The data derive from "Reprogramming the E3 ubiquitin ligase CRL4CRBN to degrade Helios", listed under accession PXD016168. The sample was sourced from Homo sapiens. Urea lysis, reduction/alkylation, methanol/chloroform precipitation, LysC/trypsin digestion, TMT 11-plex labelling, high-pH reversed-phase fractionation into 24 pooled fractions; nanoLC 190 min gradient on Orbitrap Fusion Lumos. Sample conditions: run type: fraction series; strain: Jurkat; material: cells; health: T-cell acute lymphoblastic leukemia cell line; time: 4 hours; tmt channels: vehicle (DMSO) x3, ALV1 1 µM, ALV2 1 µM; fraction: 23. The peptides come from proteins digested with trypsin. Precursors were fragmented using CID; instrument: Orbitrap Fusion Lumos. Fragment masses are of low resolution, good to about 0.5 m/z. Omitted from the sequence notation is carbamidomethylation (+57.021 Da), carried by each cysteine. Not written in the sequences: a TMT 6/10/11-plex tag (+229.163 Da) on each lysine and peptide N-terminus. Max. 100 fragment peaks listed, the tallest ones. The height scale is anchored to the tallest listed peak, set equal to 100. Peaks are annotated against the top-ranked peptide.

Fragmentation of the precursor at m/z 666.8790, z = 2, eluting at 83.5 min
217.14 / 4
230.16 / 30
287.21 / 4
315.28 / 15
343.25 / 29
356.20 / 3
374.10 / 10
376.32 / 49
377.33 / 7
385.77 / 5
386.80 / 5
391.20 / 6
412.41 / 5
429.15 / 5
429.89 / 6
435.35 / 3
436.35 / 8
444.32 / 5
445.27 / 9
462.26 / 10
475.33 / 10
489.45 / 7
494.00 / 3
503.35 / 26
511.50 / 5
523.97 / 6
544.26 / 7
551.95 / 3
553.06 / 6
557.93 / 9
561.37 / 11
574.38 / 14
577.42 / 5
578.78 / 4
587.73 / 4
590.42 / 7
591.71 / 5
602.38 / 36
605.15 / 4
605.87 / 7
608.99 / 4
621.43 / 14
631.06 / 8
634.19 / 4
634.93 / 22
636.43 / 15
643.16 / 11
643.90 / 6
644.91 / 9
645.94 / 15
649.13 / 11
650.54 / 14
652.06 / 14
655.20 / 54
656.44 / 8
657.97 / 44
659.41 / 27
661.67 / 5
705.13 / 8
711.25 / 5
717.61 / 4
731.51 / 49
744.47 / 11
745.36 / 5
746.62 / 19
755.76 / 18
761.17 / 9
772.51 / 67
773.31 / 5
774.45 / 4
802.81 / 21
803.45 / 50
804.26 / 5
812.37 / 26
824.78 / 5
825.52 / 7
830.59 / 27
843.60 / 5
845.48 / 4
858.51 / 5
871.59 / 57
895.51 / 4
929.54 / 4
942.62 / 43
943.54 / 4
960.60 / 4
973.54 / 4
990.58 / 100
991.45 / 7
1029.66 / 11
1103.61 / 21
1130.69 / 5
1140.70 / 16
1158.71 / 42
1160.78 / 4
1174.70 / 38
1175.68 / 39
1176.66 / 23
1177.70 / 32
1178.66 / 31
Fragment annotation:
y2-NH3	287.21
a1	315.28
b1	343.25
y3	391.20
y4-H2O	444.32
y4-NH3	445.27
y4	462.26
a2	475.33
b2	503.35
y5	561.37
a3	574.38
b3	602.38
prec-H2O++	657.97
b4	659.41
y7	731.51
b5	772.51
y8	830.59
a6	843.60
b6	871.59
b7	942.62
b7 13C	943.54
y9-NH3	973.54
y9	990.58
y9 13C	991.45
b8	1029.66
a9	1130.69
b9-H2O	1140.70
b9	1158.71
Interpretation: LCVGIVASER, 0.99
Molecular formula: C54[13C]4H102N15[15N]O17S
Precursor mass error: +0.0 ppm
Intensity explained: 45%
Cleavages seen: 9 of 9
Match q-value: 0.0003
Taxon: Homo sapiens